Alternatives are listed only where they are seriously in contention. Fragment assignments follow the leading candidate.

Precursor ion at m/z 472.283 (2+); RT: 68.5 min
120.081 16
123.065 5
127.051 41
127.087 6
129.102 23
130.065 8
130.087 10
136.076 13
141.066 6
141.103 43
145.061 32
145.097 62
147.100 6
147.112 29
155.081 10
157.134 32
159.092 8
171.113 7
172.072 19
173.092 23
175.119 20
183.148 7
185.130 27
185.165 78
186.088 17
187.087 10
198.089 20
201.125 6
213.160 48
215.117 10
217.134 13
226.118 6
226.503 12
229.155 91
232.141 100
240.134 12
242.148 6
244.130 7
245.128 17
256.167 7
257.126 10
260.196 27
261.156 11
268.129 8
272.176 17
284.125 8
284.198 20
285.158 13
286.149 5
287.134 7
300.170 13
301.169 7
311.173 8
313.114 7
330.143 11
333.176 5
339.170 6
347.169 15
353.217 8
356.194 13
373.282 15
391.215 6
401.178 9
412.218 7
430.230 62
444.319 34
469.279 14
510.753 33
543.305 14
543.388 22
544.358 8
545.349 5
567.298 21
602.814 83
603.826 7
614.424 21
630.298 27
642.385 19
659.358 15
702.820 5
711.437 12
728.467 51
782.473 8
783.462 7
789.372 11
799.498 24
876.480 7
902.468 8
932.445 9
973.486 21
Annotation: y1 +K = 147.112; y2 +L = 260.196; y3 +L = 373.282; y4 +A = 444.319; y5 +V = 543.388; y6 +A = 614.424; y7 +N = 728.467; y8 +A = 799.498; b1 +[Carbamyl]-T = 145.061; b3 +AN = 330.143; b4 +A = 401.178; y1-H2O = 129.102; y1-NH3 = 130.087; y7-NH3 = 711.437; y8-NH3 = 782.473; b2-H2O = 198.089; b3-NH3 = 313.114
Shortlist:
#1 [Carbamyl]-TANAVALLK | 90%
Modified residues: carbamylation on the N-terminus | Monoisotopic mass: 942.5498 Da | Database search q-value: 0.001 | From protein: 60S ribosomal protein L4B (RPL4B, A0ABP0D1H4) | Precursor neutral mass: 942.551 Da | Stretches of unproven order: none

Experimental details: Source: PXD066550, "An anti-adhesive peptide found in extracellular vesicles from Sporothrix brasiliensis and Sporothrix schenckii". The specimen is from Sporothrix sp. The protein sample was treated with trypsin for digestion. The fragmentation method was HCD, and the measurements were made on Orbitrap Exploris 480.